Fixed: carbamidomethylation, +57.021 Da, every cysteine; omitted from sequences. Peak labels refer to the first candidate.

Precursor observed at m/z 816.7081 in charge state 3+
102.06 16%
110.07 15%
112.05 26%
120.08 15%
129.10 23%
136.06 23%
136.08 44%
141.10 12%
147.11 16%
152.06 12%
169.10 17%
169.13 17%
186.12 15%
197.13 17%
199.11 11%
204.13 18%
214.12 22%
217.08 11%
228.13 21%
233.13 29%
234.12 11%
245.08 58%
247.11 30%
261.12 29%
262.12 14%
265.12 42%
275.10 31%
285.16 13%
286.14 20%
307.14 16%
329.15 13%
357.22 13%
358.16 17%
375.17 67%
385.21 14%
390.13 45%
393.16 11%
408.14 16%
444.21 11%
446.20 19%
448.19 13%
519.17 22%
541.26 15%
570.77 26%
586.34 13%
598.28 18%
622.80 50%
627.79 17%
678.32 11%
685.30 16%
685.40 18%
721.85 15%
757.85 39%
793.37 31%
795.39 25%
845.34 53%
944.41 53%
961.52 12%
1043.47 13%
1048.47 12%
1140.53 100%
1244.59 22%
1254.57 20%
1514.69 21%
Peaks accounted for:
m/z 147.11: y_1
m/z 307.14: y_2
m/z 541.26: y_4
m/z 598.28: y_5
m/z 685.30: y_6
m/z 845.34: y_7
m/z 944.41: y_8
m/z 1043.47: y_9
m/z 1140.53: y_10
m/z 570.77: y_10^2
m/z 1254.57: y_11
m/z 627.79: y_11^2
m/z 1514.69: y_13
m/z 757.85: y_13^2
m/z 793.37: y_14^2
m/z 408.14: b_3
m/z 129.10: y_1-H2O
m/z 275.10: b_2-H2O
m/z 390.13: b_3-H2O
m/z 519.17: b_4-H2O
m/z 102.06: a_1
m/z 265.12: a_2
m/z 141.10: internal AP-CO
m/z 169.10: internal AP
m/z 169.13: internal PV-CO
m/z 186.12: internal NV-CO
m/z 197.13: internal PV
m/z 214.12: internal NV
m/z 217.08: internal DE-CO
m/z 228.13: internal LN
m/z 233.13: internal PY-CO
m/z 245.08: internal DE
m/z 261.12: internal PY
m/z 285.16: internal NVA
m/z 358.16: internal DEL
m/z 375.17: internal PYN
m/z 446.20: internal APYN
m/z 110.07: imm H
m/z 136.08: imm Y
Peptide call: EYDELNVAPYNPVVCSGPHCK
Confidence: 90%
Close rivals: none close
PTMs: only the fixed ones
Chemical formula: C106H158N28O35S2
Theoretical neutral mass: 2447.0886 Da
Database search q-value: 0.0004
Observed mass: 2447.102 Da
Residues the ladder does not order: E1-D3, E4-V7, P9-Y10, P18-H19

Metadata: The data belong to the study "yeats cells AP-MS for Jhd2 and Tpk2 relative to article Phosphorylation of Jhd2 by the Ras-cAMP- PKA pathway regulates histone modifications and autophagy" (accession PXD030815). Organism of origin: Saccharomyces cerevisiae. The protease used was trypsin. The mass spectrometer used was Q Exactive HF, with HCD as the fragmentation method.